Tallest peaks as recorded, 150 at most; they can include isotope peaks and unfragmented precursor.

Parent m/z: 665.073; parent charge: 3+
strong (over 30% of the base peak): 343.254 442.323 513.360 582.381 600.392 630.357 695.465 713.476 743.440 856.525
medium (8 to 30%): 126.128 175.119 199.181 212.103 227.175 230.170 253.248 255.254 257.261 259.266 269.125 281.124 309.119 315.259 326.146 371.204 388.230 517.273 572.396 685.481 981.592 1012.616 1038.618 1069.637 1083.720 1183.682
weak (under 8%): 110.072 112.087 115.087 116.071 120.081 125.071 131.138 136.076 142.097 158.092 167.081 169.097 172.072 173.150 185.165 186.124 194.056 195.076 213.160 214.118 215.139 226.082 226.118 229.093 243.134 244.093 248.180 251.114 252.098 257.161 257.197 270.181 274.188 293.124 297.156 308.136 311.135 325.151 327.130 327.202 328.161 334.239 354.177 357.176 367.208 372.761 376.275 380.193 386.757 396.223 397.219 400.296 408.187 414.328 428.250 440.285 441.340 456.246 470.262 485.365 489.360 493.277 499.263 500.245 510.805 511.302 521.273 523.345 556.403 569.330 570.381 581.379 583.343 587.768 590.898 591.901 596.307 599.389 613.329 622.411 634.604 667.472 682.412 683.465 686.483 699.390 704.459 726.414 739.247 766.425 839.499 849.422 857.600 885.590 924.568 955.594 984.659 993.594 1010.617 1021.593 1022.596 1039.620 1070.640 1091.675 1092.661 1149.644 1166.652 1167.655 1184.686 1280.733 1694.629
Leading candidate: [TMT6plex]-LVASLPNGGVLLLENVR (high, 99%)
Mods: a TMT 6/10/11-plex tag on the N-terminus | Intensity explained: 78% | Backbone bonds with an ion: 16 of 16 | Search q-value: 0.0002 | Neutral mass: 1992.197 Da | Order not shown by the fragments: none
Fragment ions: y1 at 175.119; y2 at 274.188; y3 at 388.230; y4 at 517.273; y5 at 630.357; y6 at 743.440; y7 at 856.525; y8 at 955.594; y9 at 1012.616; y10 at 1069.637; y11 at 1183.682; y12 at 1280.733; b1 at 343.254; b2 at 442.323; b3 at 513.360; b4 at 600.392; b5 at 713.476; b7 at 924.568; b8 at 981.592; b9 at 1038.618; y1-NH3 at 158.092; y2-NH3 at 257.161; y3-NH3 at 371.204; y4-H2O at 499.263; y4-NH3 at 500.245; y5-NH3 at 613.329; y6-NH3 at 726.414; y7-NH3 at 839.499; y11-NH3 at 1166.652; y11-H2O++ at 583.343; b4-H2O at 582.381; b5-H2O at 695.465; b9-NH3 at 1021.593; a1 at 315.259; a2 at 414.328; a3 at 485.365; a4 at 572.396; a5 at 685.481; a9 at 1010.617; NG internal at 172.072; VL-CO internal at 185.165; NV-CO internal at 186.124; LL-CO internal at 199.181; PN internal at 212.103; VL internal at 213.160; NV internal at 214.118; LE-CO internal at 215.139; EN-H2O internal at 226.082; LL internal at 227.175; NGG internal at 229.093; LE internal at 243.134; EN internal at 244.093; PNG internal at 269.125; GVL internal at 270.181; PNGG internal at 326.146; GGVL internal at 327.202; NGGV internal at 328.161; LEN internal at 357.176; LENV internal at 456.246; LLEN internal at 470.262; Imm-R-NH3 at 112.087; cleaved tag at 230.170; reporter at 126.128; reporter at 131.138; a5 isotope at 686.483; b9-NH3 isotope at 1022.596; b9 isotope at 1039.620; y10 isotope at 1070.640; y11-NH3 isotope at 1167.655; y11 isotope at 1184.686

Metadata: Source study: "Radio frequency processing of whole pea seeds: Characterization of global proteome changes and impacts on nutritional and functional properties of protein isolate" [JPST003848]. Derived from Lathyrus oleraceus subsp. oleraceus. Experimental condition: material: seed protein isolate. The digest was prepared with trypsin. Acquisition instrument: Q Exactive.